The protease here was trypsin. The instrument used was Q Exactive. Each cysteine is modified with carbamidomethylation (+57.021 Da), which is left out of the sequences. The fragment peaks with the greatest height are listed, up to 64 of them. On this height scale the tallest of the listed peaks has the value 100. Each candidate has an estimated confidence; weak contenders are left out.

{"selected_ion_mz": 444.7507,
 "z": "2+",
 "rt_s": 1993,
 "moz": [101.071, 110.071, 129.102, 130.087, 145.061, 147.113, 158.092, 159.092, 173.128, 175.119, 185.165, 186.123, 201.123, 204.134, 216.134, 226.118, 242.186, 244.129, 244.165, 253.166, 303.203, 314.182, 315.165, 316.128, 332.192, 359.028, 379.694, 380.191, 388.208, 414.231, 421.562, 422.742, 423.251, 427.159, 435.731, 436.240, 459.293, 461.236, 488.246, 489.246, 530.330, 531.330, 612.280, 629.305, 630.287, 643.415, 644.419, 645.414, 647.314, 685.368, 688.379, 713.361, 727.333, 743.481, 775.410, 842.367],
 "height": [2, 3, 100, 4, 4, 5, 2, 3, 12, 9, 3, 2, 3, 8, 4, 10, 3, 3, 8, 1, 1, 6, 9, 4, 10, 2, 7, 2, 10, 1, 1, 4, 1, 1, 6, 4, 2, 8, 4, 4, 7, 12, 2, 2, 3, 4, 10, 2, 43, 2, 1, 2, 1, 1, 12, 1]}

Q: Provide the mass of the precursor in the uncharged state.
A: From (m/z − 1.00728) × 2 we get 887.487 Da.

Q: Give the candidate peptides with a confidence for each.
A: IKWEQGK - confident, 99%

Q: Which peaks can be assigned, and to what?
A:
  129.10 y1-H2O
  647.31 y5
  775.41 y6
  388.21 y6^2
  332.19 y3
  315.17 y3-NH3
  461.24 y4
  204.13 y2
  379.69 y6-NH3^2
  314.18 y3-H2O
  147.11 y1
  130.09 y1-NH3
  436.24 precursor-NH3^2
  630.29 y5-NH3
  159.09 immonium W
  242.19 b2
  101.07 immonium Q
  186.12 y2-H2O
  685.37 b5
  629.31 y5-H2O

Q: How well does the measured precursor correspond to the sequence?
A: The error is +0.4 ppm relative to the theoretical m/z of 444.7505.

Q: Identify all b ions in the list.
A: b2 and b5.

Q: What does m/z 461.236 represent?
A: The peak at m/z 461.236 comes from y4, that is, the last 4 residues (EQGK), charge 1+.